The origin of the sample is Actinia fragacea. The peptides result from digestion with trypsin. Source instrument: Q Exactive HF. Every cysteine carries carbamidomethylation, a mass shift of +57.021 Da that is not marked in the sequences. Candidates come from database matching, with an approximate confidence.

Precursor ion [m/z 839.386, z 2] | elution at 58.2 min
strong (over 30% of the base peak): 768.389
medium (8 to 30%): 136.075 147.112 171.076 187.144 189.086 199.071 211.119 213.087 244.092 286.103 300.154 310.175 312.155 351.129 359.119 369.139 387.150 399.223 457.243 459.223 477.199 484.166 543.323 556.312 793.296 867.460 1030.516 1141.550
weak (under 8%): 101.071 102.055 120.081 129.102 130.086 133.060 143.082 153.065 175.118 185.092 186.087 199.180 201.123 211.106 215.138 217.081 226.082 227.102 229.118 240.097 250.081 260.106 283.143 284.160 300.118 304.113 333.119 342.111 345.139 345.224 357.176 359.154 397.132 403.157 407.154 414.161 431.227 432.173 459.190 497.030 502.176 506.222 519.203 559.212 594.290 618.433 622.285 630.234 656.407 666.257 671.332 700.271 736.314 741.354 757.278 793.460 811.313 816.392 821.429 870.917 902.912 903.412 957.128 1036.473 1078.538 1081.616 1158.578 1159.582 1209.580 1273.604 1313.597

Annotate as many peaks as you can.
y1 = 147.112, y2 = 310.175, y3 = 457.243, y4 = 556.312, y5 = 671.332, y6 = 768.389, y7 = 867.460, y8 = 1030.516, y9 = 1158.578, y10 = 1273.604, b2 = 217.081, b3 = 304.113, b7 = 811.313, y1-H2O = 129.102, y1-NH3 = 130.086, y9-NH3 = 1141.550, b2-H2O = 199.071, b3-H2O = 286.103, b4-H2O = 387.150, b5-H2O = 502.176, b6-H2O = 630.234, b7-H2O = 793.296, a1 = 102.055, a2 = 189.086, int. PD-CO = 185.092, int. PD = 213.087, int. DQ = 244.092, int. VPD = 312.155, int. TDQ = 345.139, int. DQY = 407.154, int. STDQ = 432.173, int. PDVF = 459.223, int. DQYV = 506.222, int. PDVFY = 622.285, immonium Q = 101.071, immonium F = 120.081, immonium Y = 136.075, y9 M+1 = 1159.582

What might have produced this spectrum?
ESSTDQYVPDVFYK
Reliability: 99%
Not ruled out: none